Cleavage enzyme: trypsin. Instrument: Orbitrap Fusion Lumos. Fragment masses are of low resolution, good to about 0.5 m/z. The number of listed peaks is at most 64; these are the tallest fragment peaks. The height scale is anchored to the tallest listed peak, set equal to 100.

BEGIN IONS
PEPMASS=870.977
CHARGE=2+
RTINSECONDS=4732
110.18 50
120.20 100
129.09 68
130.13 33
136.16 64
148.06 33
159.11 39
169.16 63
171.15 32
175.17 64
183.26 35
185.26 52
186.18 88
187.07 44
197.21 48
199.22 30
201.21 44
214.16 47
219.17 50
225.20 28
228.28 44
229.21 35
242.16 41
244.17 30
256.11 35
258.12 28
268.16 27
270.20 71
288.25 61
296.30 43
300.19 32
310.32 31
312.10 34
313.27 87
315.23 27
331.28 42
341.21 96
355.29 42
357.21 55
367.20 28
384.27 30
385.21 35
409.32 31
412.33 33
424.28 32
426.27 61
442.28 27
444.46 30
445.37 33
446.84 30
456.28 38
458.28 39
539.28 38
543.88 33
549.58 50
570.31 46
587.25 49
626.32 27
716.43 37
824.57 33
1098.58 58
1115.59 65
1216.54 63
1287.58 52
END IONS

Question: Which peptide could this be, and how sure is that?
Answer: LGVALATGENVEEAVIR
Probability: 99%

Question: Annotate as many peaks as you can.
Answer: 175.17: y1+, 288.25: y2+, 458.28: y4+, 587.25: y5+, 716.43: y6+, 1115.59: y10+, 1216.54: y11+, 1287.58: y12+, 171.15: b2+, 270.20: b3+, 341.21: b4+, 626.32: b7+, 242.16: a3+

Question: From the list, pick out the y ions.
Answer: y1, y2, y4, y5, y6, y10, y11 and y12.

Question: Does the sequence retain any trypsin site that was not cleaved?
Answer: Zero missed sites.

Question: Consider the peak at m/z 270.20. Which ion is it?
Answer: m/z 270.20 is assigned as b3+, that is, the first 3 residues (LGV), charge 1+.

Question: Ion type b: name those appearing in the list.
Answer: b2, b3, b4 and b7.